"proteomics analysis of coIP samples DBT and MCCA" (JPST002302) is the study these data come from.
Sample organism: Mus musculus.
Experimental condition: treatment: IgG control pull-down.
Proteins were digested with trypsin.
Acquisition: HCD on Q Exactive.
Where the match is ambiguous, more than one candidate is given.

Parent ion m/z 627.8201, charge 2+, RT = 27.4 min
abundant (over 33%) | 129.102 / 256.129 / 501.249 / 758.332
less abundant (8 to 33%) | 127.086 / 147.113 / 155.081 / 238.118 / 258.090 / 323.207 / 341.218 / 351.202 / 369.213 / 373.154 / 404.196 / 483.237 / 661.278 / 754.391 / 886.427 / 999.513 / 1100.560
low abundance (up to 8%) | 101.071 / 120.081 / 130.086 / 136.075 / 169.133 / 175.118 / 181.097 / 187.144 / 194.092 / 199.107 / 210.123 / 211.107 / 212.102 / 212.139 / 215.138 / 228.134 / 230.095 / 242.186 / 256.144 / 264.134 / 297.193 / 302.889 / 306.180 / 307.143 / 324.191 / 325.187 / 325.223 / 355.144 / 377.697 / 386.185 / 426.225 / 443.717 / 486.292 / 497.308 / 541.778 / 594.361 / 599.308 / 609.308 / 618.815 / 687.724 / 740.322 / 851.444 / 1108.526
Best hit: GPTIKPC[Carbamidomethyl]PPC[Carbamidomethyl]K (confidence 0.99)
Mass error: -0.3 ppm
Bonds covered: 10 of 10
Residues whose order the peaks leave open: none
Identified fragments: y1+ = 147.113, y2+ = 307.143, y3+ = 404.196, y4+ = 501.249, y5+ = 661.278, y6+ = 758.332, y7+ = 886.427, y7++ = 443.717, y8+ = 999.513, y9+ = 1100.560, y10++ = 599.308, b2+ = 155.081, b3+ = 256.129, b4+ = 369.213, b5+ = 497.308, b6+ = 594.361, b7+ = 754.391, b7++ = 377.697, b8+ = 851.444, b8++ = 426.225, b10+ = 1108.526, y1-H2O+ = 129.102, y1-NH3+ = 130.086, y3-H2O+ = 386.185, y4-H2O+ = 483.237, y9-H2O++ = 541.778, b3-H2O+ = 238.118, b4-H2O+ = 351.202, a2+ = 127.086, a3+ = 228.134, a4+ = 341.218, p-H2O++ = 618.815, internal PT-H2O = 181.097, internal TI-CO = 187.144, internal PT = 199.107, internal TI = 215.138, internal PC[Carbamidomethyl]-CO = 230.095, internal IK = 242.186, internal PC[Carbamidomethyl] = 258.090, internal PC[Carbamidomethyl]P = 355.144